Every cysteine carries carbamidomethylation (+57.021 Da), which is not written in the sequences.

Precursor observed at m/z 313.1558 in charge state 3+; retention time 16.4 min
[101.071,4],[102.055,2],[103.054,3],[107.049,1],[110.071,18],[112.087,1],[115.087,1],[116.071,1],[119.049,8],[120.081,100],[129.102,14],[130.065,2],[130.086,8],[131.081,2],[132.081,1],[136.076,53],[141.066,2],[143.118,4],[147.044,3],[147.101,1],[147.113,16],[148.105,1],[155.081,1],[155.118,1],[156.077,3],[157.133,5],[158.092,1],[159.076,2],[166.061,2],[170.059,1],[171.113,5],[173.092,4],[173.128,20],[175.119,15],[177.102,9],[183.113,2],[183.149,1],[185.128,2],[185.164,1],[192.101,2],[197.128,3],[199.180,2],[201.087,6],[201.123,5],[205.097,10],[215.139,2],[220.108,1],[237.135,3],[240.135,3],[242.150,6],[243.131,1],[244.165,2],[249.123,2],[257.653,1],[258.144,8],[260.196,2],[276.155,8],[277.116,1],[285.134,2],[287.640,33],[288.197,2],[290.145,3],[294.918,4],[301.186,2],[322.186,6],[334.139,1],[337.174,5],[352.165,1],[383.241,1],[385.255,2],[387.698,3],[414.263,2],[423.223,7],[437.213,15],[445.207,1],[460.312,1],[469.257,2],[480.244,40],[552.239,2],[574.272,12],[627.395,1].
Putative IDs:
#1 YTVHFDR: 99%
Mods: none
Elemental formula: C43H60N12O12
Calculated monoisotopic mass: 936.4454 Da
Mass error: +0.2 ppm
Bond coverage: 6 of 6
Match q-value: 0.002
Neutral mass: 936.446 Da
Residues whose order the peaks leave open: none
Peak assignments: 110.071: immonium H; 112.087: immonium R-NH3; 120.081: immonium F; 136.076: immonium Y; 158.092: y1-NH3; 173.128: TV-CO internal; 175.119: y1; 183.113: TV-H2O internal; 201.123: TV internal; 237.135: VH internal; 285.134: HF internal; 287.640: y4²⁺; 290.145: y2; 337.174: y5²⁺; 387.698: y6²⁺; 437.213: y3; 574.272: y4

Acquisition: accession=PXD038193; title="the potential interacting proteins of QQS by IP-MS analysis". Sample origin: Arabidopsis thaliana. Proteins were proteolysed with trypsin. The instrument was LTQ, and the fragmentation method was HCD.